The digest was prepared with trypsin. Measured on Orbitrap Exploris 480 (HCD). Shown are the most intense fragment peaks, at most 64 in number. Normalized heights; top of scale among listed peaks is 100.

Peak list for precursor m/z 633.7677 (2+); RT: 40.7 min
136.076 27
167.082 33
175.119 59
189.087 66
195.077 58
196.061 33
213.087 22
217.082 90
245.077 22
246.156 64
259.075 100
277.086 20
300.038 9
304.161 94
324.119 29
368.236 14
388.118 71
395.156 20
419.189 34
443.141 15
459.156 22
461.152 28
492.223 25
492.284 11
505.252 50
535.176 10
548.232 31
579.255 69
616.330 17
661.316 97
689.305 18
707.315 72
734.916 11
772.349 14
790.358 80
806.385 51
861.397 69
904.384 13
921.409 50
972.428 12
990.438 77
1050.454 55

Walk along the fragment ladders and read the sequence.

The neutral mass calculated from the precursor m/z 633.7677 and charge 2+ is 1265.521 Da.

Stepping through the y ions from the C-terminus, beginning from water plus a proton (19.018):
y1 175.119: +156.101 = R
y2 246.156: +71.037 = A
y4 492.223: +246.067 = possibly D + M (order not shown)
y5 579.255: +87.032 = S
y6 707.315: +128.060 = Q
y7 806.385: +99.070 = V
y8 921.409: +115.024 = D
y9 1050.454: +129.045 = E
Last y ion to MH+: 216.07 = possibly C + L/I, or D + T, or E + S (order not shown)

b series (read from the N-terminus; start 1.007, a proton):
b2 217.082: +216.075 = possibly C + L/I, or D + T, or E + S (order not shown)
b4 461.152: +244.070 = possibly D + E, or M(+15.99) + P (order not shown)

Reading, N- to C-terminus: <gap 216.075>EDVQS<gap 246.067>AR (unresolved stretches are given as masses).

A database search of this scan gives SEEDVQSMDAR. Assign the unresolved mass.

- SE: calculated 216.075, observed 216.075
- MD: calculated 246.067, observed 246.067
Total: 1265.519 Da calculated, 1265.521 Da from the precursor.

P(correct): 99%
Peak identities: 217.082 = b2; 707.315 = y6; 579.255 = y5; 189.087 = a2; 246.156 = y2; 175.119 = y1; 1050.454 = y9; 806.385 = y7; 921.409 = y8; 461.152 = b4; 492.223 = y4; 689.305 = y6-H2O; 443.141 = b4-H2O; 904.384 = y8-NH3